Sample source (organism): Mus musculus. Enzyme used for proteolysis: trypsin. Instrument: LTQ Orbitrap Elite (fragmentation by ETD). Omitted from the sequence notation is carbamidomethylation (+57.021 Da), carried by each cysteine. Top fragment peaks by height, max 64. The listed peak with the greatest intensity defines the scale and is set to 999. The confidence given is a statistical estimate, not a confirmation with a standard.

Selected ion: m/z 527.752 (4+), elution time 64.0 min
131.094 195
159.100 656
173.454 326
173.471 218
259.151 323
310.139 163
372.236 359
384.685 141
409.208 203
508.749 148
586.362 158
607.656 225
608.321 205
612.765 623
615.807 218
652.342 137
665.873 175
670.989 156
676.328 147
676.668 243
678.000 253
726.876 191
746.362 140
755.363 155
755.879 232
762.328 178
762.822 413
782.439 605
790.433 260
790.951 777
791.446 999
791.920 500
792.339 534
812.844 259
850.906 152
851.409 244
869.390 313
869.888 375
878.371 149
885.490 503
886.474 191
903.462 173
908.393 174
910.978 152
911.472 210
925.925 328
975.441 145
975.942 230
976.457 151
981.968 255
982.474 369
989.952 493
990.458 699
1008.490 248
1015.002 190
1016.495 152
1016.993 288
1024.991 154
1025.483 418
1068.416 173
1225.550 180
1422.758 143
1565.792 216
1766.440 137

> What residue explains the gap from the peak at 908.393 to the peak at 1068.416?
The spacing of 160.023 matches cysteine (C) with carbamidomethylation, whose residue mass is 160.031.

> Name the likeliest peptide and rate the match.
EYVTCHTCRSPDTILQK
Confidence: 0.99

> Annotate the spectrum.
m/z 131.094: z1
m/z 259.151: z2
m/z 310.139: c2
m/z 372.236: z3
m/z 409.208: c3
m/z 586.362: z5
m/z 612.765: c9²⁺
m/z 762.328: c12²⁺
m/z 812.844: c13²⁺
m/z 850.906: z14²⁺
m/z 851.409: z14²⁺ isotope
m/z 869.390: c14²⁺
m/z 869.888: c14²⁺ isotope
m/z 885.490: z8
m/z 908.393: c7
m/z 925.925: c15²⁺
m/z 981.968: z16²⁺
m/z 982.474: z16²⁺ isotope
m/z 989.952: c16²⁺
m/z 990.458: c16²⁺ isotope
m/z 1068.416: c8

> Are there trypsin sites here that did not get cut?
The enzyme failed to cut after R9, giving a count of 1.

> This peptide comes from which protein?
Eukaryotic translation initiation factor 2 subunit 2 (Eif2s2, Q99L45), residues 275 to 291.

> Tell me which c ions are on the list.
c2, c3, c7, c8, c9, c12, c13, c14, c15 and c16.

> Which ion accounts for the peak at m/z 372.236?
The peak at m/z 372.236 is assigned to z3, which represents the last 3 residues (LQK), charge 1+.